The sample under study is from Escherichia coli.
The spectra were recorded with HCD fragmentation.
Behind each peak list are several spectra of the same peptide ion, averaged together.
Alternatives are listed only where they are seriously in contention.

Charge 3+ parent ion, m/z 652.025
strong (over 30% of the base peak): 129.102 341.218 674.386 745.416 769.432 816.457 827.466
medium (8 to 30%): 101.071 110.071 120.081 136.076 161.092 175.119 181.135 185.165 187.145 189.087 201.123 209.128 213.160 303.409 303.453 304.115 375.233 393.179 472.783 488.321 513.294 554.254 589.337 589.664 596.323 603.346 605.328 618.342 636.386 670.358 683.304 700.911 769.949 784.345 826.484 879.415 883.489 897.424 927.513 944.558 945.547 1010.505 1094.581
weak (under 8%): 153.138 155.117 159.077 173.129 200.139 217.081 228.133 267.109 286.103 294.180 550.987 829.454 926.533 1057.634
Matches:
1. TSDIHETIIKAAADLISR	99%
Monoisotopic mass: 1953.0531 Da; Bonds covered: 16 of 17; Order taken from the database: I16-S17
Peak labels:
175.119	y(1)
375.233	y(3)
488.321	y(4)
603.346	y(5)
674.386	y(6)
745.416	y(7)
816.457	y(8)
944.558	y(9)
472.783	y(9)^2
1057.634	y(10)
636.386	y(12)^2
700.911	y(13)^2
769.432	y(14)^2
550.987	y(15)^3
883.489	y(16)^2
589.337	y(16)^3
618.342	y(17)^3
189.087	b(2)
304.115	b(3)
554.254	b(5)
683.304	b(6)
784.345	b(7)
897.424	b(8)
1010.505	b(9)
605.328	b(11)^2
926.533	y(9)-H2O
927.513	y(9)-NH3
286.103	b(3)-H2O
879.415	b(8)-H2O
596.323	b(11)-H2O^2
161.092	a(2)
173.129	internal-IS-CO
200.139	internal-KA
201.123	internal-IS
267.109	internal-HE
110.071	imm H
589.664	y(16)^3 13C
945.547	y(9) 13C